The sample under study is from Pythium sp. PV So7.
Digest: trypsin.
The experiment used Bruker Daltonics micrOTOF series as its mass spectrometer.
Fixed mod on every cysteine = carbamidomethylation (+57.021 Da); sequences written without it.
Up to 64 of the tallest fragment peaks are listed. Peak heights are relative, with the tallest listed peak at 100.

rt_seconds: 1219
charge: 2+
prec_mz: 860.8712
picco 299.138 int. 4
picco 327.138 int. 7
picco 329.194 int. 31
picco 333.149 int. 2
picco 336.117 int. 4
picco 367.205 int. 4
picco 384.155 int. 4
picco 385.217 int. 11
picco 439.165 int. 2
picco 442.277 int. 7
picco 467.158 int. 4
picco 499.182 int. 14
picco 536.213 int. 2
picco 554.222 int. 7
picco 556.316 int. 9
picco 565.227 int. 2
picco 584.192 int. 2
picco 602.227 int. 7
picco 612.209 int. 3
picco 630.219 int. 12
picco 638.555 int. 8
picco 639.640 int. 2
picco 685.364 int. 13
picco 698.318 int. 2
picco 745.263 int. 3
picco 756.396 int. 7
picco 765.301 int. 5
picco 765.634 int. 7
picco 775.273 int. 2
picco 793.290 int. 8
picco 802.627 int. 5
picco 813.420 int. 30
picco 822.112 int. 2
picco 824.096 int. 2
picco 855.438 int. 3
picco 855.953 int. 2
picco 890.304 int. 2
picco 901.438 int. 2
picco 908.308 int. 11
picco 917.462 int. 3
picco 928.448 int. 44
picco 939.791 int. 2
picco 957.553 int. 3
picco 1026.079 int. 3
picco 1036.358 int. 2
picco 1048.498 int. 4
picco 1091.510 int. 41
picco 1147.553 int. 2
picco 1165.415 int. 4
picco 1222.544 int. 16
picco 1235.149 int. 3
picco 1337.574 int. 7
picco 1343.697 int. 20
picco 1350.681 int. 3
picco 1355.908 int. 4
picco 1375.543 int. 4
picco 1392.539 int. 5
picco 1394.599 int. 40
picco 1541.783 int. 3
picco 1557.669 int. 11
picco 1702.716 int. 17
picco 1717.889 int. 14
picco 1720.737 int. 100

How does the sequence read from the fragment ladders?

Neutral precursor mass: 1719.728 Da, from m/z 860.8712 at charge 2+.

y series, C-terminal end first, starting from the mass of water plus a proton (19.018):
y? 329.194: +310.176 = an open gap
y? 442.277: +113.083 = L/I
y? 556.316: +114.039 = N
y? 685.364: +129.048 = E
y? 756.396: +71.032 = A
y? 813.420: +57.024 = G
y? 928.448: +115.028 = D
y? 1091.510: +163.062 = Y
y? 1222.544: +131.034 = M
y? 1337.574: +115.030 = D
y? 1394.599: +57.025 = G
y? 1557.669: +163.070 = Y
MH+ exceeds the last y ion by 163.07, corresponding to Y

We read the b series from the N-terminus, starting from a proton (1.007):
b2 327.138: +326.131 = maybe Y + Y
b3 384.155: +57.017 = G
b4 499.182: +115.027 = D
b5 630.219: +131.037 = M
b6 793.290: +163.071 = Y
b7 908.308: +115.018 = D
b? 1036.358: +128.050 = possibly Q, or A + G
b? 1165.415: +129.057 = E
b? 1392.539: +227.124 = possibly A + R, or L/I + N, or Q + V
From: last b ion; to: whole peptide (MH+ - H2O); difference: 310.19 = an open gap

Partial sequence: YYGDMYDGAENL<310.176>. Each L may be isoleucine.

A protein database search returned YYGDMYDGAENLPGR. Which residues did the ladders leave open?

PGR weighs 310.175, for the gap of 310.176.
Its calculated mass is 1719.720 Da, and the precursor gives 1719.728.

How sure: 99%
Fragment assignments:
- 329.194: y3
- 442.277: y4
- 556.316: y5
- 685.364: y6
- 756.396: y7
- 813.420: y8
- 928.448: y9
- 1091.510: y10
- 1222.544: y11
- 1337.574: y12
- 1394.599: y13
- 1557.669: y14
- 327.138: b2
- 384.155: b3
- 499.182: b4
- 630.219: b5
- 793.290: b6
- 908.308: b7
- 1036.358: b9
- 1165.415: b10
- 1392.539: b12
- 612.209: b5-H2O
- 775.273: b6-H2O
- 890.304: b7-H2O
- 299.138: a2
- 602.227: a5
- 336.117: YGD internal
- 467.158: YGDM internal